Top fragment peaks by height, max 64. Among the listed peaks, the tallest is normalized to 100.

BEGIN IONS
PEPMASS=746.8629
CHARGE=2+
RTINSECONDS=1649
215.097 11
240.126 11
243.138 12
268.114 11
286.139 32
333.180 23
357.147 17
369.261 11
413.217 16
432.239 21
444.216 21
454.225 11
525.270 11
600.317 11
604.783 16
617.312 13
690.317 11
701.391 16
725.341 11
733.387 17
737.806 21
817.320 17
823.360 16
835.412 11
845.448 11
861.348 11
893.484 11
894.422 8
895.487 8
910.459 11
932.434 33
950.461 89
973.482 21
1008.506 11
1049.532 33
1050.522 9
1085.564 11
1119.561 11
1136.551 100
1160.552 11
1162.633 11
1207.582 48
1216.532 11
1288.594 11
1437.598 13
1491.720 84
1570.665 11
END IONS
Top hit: ADVASVDFANAVGEK
Match confidence: 99%
Next best: none found
Monoisotopic mass: 1491.7205 Da
Precursor error: -6.2 ppm
Intensity explained: 51%
Cleavages seen: 8 of 14
Neutral mass: 1491.711 Da
Matched peaks: 286.139 -> b3, 333.180 -> y3, 432.239 -> y4, 444.216 -> b5, 525.270 -> y10²⁺, 600.317 -> y6-NH3, 617.312 -> y6, 835.412 -> y8, 932.434 -> y9-H2O, 950.461 -> y9, 1049.532 -> y10, 1050.522 -> y10 isotope, 1119.561 -> y11-NH3, 1136.551 -> y11, 1160.552 -> b12, 1207.582 -> y12

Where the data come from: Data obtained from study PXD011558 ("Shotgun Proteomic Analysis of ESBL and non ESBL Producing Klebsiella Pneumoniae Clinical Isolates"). Sample origin: Klebsiella pneumoniae subsp. pneumoniae KP5-1. Protease used: trypsin. MS used: TripleTOF 5600.